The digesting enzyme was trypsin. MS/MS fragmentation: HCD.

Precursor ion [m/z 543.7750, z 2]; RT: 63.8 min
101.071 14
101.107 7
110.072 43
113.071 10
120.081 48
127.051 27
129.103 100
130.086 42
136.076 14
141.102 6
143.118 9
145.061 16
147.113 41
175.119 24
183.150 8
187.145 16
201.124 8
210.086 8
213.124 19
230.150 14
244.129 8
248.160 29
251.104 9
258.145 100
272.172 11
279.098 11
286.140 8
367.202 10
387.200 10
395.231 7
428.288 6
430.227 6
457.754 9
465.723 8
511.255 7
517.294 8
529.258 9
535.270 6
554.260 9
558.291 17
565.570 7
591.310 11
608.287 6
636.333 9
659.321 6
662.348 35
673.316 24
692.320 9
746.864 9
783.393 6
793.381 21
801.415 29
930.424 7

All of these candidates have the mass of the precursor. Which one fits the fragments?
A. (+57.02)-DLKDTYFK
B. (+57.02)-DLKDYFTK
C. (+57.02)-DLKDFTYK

The answer is B. Compare the matched b and y ions: 8 for A, 10 for B and 7 for C.

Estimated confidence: 85%
Close rivals: D(+57.02)LKDYFTK (confidence 5%)
Explained peaks (best match):
| m/z | ion |
|---|---|
| 147.113 | y(1) |
| 248.160 | y(2) |
| 395.231 | y(3) |
| 558.291 | y(4) |
| 673.316 | y(5) |
| 801.415 | y(6) |
| 457.754 | y(7)²⁺ |
| 286.140 | b(2) |
| 529.258 | b(4) |
| 692.320 | b(5) |
| 129.103 | y(1)-H2O |
| 130.086 | y(1)-NH3 |
| 230.150 | y(2)-H2O |
| 783.393 | y(6)-H2O |
| 511.255 | b(4)-H2O |
| 145.061 | a(1) |
| 258.145 | a(2) |
| 535.270 | prec-NH3²⁺ |
| 244.129 | internal KD |
| 251.104 | internal DY-CO |
| 279.098 | internal DY |
| 554.260 | internal KDYF |
| 101.107 | immonium K |
| 120.081 | immonium F |
| 136.076 | immonium Y |